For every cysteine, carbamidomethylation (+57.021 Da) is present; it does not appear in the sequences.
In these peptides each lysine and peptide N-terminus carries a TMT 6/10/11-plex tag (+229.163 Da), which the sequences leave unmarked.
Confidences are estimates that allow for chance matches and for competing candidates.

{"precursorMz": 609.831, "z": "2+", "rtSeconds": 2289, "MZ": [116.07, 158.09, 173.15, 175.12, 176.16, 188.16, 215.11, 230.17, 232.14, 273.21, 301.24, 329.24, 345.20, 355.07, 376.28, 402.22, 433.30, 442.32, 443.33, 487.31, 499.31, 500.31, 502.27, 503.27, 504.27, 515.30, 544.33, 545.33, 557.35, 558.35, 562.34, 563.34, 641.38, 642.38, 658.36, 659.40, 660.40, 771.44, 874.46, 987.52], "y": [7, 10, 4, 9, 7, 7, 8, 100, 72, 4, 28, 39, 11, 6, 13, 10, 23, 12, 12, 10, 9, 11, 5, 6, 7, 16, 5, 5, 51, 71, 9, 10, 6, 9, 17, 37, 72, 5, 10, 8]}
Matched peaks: 175.12 = y1+ +R, 232.14 = y2+ +G, 874.46 = y8+, 345.20 = b1+ +D, 402.22 = b2+ +G, 515.30 = b3+ +I, 658.36 = b4+ +E(+14.02), 771.44 = b5+ +L, 987.52 = b7+ +TD, 158.09 = y1-NH3+, 215.11 = y2-NH3+, 487.31 = a3+, 230.17 = whole tag
Assignment: DGIE(+14.02)LTDGR (probable)
Formula: C48[13C]4H88N13[15N]O19 | Theoretical neutral mass: 1217.6455 Da | Explained intensity: 37% | Backbone bonds with an ion: 7 of 8 | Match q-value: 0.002 | Organism: Mus musculus | Precursor neutral mass: 1217.647 Da

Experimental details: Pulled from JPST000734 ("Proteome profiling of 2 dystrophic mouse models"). The specimen is from Mus musculus. Recorded for this sample: strain: C57BL/6 background; material: tibialis anterior muscle; health: mixed: healthy and Duchenne muscular dystrophy models; time: 16 weeks of age; multiplexed genotypes: wild type, mdx, mdx52 (3 mice each); fraction: IEF fraction 17. The protein sample was treated with trypsin for digestion. The spectra come from Q Exactive, and fragmentation was by HCD.